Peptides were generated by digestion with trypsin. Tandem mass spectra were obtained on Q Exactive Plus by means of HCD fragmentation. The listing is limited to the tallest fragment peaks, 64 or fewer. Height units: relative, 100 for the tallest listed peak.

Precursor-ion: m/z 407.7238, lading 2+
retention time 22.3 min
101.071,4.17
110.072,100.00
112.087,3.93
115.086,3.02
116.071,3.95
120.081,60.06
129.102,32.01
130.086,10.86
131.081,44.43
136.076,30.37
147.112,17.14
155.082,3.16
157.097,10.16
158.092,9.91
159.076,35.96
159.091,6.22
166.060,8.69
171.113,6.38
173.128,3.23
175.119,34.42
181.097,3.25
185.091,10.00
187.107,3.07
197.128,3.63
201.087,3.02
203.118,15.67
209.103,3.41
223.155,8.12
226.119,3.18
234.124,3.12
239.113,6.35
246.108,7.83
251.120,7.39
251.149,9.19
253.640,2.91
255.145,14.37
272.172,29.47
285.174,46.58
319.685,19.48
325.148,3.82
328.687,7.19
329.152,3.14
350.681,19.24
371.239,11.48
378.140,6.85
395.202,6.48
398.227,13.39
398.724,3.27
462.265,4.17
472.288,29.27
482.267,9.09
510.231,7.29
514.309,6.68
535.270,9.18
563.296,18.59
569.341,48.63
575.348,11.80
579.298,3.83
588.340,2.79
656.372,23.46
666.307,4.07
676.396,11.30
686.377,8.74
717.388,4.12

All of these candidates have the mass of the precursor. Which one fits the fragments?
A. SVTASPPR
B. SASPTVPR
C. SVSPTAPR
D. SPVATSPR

Choose B, SASPTVPR. Matched b and y ion counts: 3 for A, 10 for B, 3 for C and 3 for D.

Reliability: firm
Identified fragments: imm. R-NH3 112.087; a2 131.081; int SP-CO 157.097; y1-NH3 158.092; b2 159.076; y1 175.119; int SP 185.091; int VP 197.128; b3 246.108; y2-NH3 255.145; y2 272.172; y5²⁺ 285.174; y6-H2O²⁺ 319.685; b4-H2O 325.148; y6²⁺ 328.687; y3 371.239; y4 472.288; y5 569.341; y6 656.372